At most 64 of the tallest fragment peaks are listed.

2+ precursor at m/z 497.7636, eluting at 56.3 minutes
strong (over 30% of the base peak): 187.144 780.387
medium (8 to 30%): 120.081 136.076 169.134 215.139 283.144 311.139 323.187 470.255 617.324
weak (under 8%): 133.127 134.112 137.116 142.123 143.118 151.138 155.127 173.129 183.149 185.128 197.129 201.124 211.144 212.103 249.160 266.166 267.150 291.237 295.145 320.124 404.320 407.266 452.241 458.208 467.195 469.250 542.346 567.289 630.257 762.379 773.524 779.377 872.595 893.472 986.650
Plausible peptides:
* TIYFFGDK[+4.0251], 99%
Matched intensity: 82%; Bonds covered: 7 of 7; Organism: Homo sapiens; Precursor neutral mass: 993.513 Da; Order taken from the database: none
What each peak is:
- Imm-F, 120.08
- y1-H2O, 133.13
- y1-NH3, 134.11
- Imm-Y, 136.08
- y1, 151.14
- a2, 187.14
- b2-H2O, 197.13
- b2, 215.14
- y2, 266.17
- internal FF-CO, 267.15
- internal YF-CO, 283.14
- internal FF, 295.15
- internal YF, 311.14
- internal FGD, 320.12
- y3, 323.19
- y4-H2O, 452.24
- internal YFF, 458.21
- internal FFGD, 467.20
- y4, 470.26
- y5, 617.32
- y6-H2O, 762.38
- y6, 780.39
- y7, 893.47

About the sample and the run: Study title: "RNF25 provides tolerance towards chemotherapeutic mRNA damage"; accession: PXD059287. The biological material was derived from Homo sapiens. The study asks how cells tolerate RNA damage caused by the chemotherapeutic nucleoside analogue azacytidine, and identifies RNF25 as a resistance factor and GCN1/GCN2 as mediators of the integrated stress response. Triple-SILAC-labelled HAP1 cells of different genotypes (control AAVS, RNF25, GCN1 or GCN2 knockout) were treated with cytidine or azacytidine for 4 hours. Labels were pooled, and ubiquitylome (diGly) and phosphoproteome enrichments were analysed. Recorded for this sample: strain: HAP1; material: cells; dose: 5 µM; time: 4 hours; extract: diGly (ubiquitin remnant) peptide enrichment. The peptides come from proteins digested with trypsin. Spectra were recorded on Q Exactive Plus using HCD fragmentation.